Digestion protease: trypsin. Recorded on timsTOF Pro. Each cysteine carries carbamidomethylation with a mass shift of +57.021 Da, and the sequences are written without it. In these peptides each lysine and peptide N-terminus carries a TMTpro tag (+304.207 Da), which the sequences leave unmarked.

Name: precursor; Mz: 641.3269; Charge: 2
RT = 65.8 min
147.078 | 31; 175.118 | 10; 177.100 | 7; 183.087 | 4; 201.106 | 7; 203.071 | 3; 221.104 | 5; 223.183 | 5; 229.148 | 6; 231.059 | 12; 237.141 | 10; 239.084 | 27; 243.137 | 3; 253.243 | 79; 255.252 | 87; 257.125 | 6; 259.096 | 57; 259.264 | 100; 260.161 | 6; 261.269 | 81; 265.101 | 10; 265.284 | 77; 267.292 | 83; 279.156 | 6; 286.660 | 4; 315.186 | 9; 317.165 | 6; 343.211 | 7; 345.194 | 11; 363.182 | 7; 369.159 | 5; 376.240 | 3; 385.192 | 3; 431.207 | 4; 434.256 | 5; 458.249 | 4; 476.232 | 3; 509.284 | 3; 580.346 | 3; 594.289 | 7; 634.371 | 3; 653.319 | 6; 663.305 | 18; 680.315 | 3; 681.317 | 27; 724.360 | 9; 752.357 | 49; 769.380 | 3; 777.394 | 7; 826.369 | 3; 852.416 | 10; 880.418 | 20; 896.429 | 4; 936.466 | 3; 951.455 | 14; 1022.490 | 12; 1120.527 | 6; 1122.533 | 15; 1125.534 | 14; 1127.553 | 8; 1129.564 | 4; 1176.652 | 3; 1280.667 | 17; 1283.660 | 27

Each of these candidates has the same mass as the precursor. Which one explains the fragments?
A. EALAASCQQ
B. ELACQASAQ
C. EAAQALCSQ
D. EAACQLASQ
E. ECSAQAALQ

ECSAQAALQ (E). b and y ions matched: 2 for A, 2 for B, 2 for C, 2 for D and 9 for E.

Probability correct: 99%
Fragment assignments: 147.078 [y1]; 243.137 [y2-NH3]; 260.161 [y2]; 434.256 [b1]; 594.289 [b2]; 653.319 [a3]; 663.305 [b3-H2O]; 681.317 [b3]; 724.360 [a4]; 752.357 [b4]; 880.418 [b5]; 951.455 [b6]; 1022.490 [b7]